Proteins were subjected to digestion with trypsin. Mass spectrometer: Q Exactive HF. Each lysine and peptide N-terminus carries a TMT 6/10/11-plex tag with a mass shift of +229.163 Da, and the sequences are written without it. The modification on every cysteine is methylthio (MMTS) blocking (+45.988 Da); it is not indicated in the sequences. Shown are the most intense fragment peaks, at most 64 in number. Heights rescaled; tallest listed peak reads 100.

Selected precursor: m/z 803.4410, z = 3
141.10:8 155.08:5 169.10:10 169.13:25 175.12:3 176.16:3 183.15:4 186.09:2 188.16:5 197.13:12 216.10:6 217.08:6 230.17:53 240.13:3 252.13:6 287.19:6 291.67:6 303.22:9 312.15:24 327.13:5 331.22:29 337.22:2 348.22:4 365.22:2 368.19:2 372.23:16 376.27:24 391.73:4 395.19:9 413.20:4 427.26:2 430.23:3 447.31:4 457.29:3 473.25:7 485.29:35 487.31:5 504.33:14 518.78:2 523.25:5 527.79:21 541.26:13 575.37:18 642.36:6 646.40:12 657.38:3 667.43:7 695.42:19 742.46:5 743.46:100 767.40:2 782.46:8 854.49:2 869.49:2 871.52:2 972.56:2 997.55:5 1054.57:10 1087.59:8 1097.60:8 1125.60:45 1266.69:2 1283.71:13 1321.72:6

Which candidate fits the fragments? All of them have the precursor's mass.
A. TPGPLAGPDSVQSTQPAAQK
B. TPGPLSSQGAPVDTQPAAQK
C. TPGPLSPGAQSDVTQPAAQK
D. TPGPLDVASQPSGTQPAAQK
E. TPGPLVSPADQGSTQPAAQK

Candidate B. Count the b and y ions that match: 11 for A, 20 for B, 12 for C, 11 for D and 11 for E.

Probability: 0.99
Peaks accounted for: [(141.10, "AP-CO internal"), (155.08, "PG internal"), (169.10, "AP internal"), (169.13, "PV-CO internal"), (186.09, "QG internal"), (197.13, "PV internal"), (216.10, "SQ internal"), (217.08, "DT internal"), (230.17, "cleaved tag"), (240.13, "PAA internal"), (252.13, "PGP internal"), (303.22, "a(1)"), (312.15, "PVD internal"), (331.22, "b(1)"), (365.22, "PGPL internal"), (368.19, "QPAA internal"), (372.23, "y(5)++"), (376.27, "y(1)"), (413.20, "PVDT internal"), (457.29, "a(3)"), (485.29, "b(3)"), (487.31, "y(2)-NH3"), (504.33, "y(2)"), (541.26, "PVDTQ internal"), (575.37, "y(3)"), (642.36, "y(10)++"), (646.40, "y(4)"), (667.43, "a(5)"), (695.42, "b(5)"), (743.46, "y(5)"), (782.46, "b(6)"), (854.49, "y(6)-NH3"), (869.49, "b(7)"), (871.52, "y(6)"), (972.56, "y(7)"), (997.55, "b(8)"), (1054.57, "b(9)"), (1087.59, "y(8)"), (1097.60, "a(10)"), (1125.60, "b(10)"), (1266.69, "y(10)-NH3"), (1283.71, "y(10)"), (1321.72, "b(12)")]